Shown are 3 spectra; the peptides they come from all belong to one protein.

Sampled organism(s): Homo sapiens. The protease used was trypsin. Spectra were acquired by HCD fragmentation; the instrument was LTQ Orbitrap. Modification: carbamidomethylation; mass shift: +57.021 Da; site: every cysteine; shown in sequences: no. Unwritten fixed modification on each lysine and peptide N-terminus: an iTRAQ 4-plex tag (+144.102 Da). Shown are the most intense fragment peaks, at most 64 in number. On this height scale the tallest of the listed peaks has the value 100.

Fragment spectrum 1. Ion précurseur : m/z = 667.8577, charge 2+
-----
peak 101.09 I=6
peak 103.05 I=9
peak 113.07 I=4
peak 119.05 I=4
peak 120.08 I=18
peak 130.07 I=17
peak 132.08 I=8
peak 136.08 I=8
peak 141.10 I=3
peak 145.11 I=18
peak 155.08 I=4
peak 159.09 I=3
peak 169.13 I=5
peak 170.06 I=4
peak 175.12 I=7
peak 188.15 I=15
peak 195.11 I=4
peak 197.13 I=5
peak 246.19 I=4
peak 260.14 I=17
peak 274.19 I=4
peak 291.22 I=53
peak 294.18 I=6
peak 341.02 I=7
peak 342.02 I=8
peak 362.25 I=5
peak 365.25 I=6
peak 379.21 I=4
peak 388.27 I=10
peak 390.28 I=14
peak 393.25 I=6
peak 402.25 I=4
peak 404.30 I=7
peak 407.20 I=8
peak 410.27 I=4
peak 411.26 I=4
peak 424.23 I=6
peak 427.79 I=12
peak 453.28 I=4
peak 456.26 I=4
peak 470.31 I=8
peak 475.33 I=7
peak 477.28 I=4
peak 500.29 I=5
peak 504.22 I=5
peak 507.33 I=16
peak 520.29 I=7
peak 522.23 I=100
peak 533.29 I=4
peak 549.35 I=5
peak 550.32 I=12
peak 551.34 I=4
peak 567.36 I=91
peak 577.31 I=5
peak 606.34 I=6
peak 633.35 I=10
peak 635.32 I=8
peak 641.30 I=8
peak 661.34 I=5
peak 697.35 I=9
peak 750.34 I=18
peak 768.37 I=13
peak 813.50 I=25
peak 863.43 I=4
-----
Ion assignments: 175.12 = y1 +R, 274.19 = y2 +V, 470.31 = y4 +PV, 567.36 = y5 +P, 813.50 = y7 +FV, 260.14 = b1 +D, 407.20 = b2 +F, 522.23 = b3 +D, 768.37 = b5 +FV, 453.28 = y4-NH3, 456.26 = y8-NH3^2, 504.22 = b3-H2O, 379.21 = a2, 169.13 = internal VP-CO, 195.11 = internal PP, 197.13 = internal VP, 294.18 = internal VPP, 393.25 = internal VPPV, 120.08 = F immonium, 145.11 = whole tag
Peptide call: DFDFVPPVVR (very likely, 90%)

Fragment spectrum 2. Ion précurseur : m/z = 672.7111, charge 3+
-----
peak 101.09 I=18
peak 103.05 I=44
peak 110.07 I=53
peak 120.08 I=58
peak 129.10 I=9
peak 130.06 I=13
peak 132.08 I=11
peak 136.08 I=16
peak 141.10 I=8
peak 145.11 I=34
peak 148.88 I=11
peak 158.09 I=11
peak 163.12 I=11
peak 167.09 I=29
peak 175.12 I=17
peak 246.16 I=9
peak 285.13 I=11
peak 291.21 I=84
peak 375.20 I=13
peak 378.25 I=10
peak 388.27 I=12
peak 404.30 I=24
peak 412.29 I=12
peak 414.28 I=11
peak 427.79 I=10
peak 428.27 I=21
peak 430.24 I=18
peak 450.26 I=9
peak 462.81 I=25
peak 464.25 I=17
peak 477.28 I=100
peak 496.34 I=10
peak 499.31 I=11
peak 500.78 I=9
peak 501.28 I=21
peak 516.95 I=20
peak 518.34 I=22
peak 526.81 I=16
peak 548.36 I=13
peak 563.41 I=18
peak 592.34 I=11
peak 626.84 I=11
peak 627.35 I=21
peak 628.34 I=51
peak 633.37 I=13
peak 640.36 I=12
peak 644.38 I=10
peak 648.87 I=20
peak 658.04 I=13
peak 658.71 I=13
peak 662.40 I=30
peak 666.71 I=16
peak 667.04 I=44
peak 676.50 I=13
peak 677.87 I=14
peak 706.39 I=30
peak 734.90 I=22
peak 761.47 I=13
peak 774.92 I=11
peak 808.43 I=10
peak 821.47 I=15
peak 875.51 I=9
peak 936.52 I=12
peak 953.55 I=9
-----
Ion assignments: 175.12 = y1 +R, 548.36 = y4 +FLL, 662.40 = y5 +N, 761.47 = y6 +V, 875.51 = y7 +N, 821.47 = y14^2, 246.16 = b1 +T, 375.20 = b2 +E, 644.38 = b4 +LR, 464.25 = b7^2 +PGE, 628.34 = b10^2 +TLN, 677.87 = b11^2 +V, 734.90 = b12^2 +N, 808.43 = b13^2 +F, 158.09 = y1-NH3, 627.35 = b4-NH3, 666.71 = p-H2O^3, 667.04 = p-NH3^3, 120.08 = F immonium, 145.11 = whole tag
Peptide call: TELRPGETLNVNFLLR (near certain, 99%)

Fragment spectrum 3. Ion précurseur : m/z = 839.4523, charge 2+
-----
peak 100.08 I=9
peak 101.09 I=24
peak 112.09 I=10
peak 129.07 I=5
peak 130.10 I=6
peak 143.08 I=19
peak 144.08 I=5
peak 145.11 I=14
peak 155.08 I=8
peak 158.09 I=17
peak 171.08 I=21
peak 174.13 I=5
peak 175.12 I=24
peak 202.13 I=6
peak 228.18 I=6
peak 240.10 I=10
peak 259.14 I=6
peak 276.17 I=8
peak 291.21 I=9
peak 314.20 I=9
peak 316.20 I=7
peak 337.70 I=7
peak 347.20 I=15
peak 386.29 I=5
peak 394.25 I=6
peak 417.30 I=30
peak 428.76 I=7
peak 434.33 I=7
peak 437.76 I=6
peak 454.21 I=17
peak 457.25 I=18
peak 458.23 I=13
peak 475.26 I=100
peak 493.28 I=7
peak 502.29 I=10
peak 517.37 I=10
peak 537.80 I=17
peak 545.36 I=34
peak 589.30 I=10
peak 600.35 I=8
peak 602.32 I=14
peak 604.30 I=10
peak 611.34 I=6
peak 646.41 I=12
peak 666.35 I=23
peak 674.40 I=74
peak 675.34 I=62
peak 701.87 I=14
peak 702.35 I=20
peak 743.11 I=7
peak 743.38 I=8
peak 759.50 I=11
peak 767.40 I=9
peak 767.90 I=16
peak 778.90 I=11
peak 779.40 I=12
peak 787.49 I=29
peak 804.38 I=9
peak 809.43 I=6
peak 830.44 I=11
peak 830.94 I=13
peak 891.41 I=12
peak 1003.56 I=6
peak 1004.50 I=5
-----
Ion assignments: 175.12 = y1 +R, 276.17 = y2 +T, 347.20 = y3 +A, 475.26 = y4 +Q, 604.30 = y5 +E, 675.34 = y6 +A, 804.38 = y7 +E, 891.41 = y8 +S, 1004.50 = y9 +L, 417.30 = b1 +K, 545.36 = b2 +Q, 674.40 = b3 +E, 787.49 = b4 +L, 1003.56 = b6 +SE, 502.29 = b6^2, 537.80 = b7^2 +A, 602.32 = b8^2 +E, 666.35 = b9^2 +Q, 701.87 = b10^2 +A, 158.09 = y1-NH3, 259.14 = y2-NH3, 457.25 = y4-H2O, 458.23 = y4-NH3, 493.28 = b6-H2O^2, 517.37 = a2, 646.41 = a3, 759.50 = a4, 830.44 = p-H2O^2, 830.94 = p-NH3^2, 112.09 = R-NH3 immonium, 145.11 = whole tag
Peptide call: KQELSEAEQATR (near certain, 99%)

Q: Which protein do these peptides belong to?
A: Complement C3 (C3, P01024).